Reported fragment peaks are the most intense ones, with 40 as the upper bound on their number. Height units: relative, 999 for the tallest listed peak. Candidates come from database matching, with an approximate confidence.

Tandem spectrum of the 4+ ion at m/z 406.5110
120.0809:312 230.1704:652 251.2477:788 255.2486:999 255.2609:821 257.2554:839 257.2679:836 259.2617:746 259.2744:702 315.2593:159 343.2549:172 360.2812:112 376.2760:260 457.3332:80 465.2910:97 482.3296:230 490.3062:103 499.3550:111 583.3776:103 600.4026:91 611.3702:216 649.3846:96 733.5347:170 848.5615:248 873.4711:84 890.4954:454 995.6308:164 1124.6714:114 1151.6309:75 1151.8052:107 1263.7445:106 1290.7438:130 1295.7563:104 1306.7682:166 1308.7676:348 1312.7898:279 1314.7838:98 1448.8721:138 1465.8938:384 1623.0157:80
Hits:
1. [TMT6plex]-IREFDK[TMT6plex]K[TMT6plex] | confident
Modifications: a TMT 6/10/11-plex tag on the N-terminus, a TMT 6/10/11-plex tag on K6 and a TMT 6/10/11-plex tag on K7; Mass error: +1.5 ppm
Fragment matches:
m/z 120.0809: immonium F
m/z 230.1704: cleaved tag
m/z 315.2593: a1
m/z 343.2549: b1
m/z 376.2760: y1
m/z 482.3296: b2-NH3
m/z 499.3550: b2
m/z 600.4026: a3
m/z 611.3702: b3-NH3
m/z 733.5347: y2
m/z 848.5615: y3
m/z 873.4711: b5-NH3
m/z 890.4954: b5
m/z 995.6308: y4
m/z 1124.6714: y5
m/z 1263.7445: y6-NH3
m/z 1623.0157: precursor

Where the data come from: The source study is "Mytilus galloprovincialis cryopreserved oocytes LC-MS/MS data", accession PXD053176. The sample was prepared from Mytilus galloprovincialis. Experimental condition: material: oocytes; multiplexed conditions: seawater control, DMSO 1.5 M, ethylene glycol 1.5 M, each cryoprotectant with flash freezing or monitored slow freezing; fraction: 6. Proteins were cut into peptides with trypsin. Mass spectrometer used: LTQ Orbitrap Elite.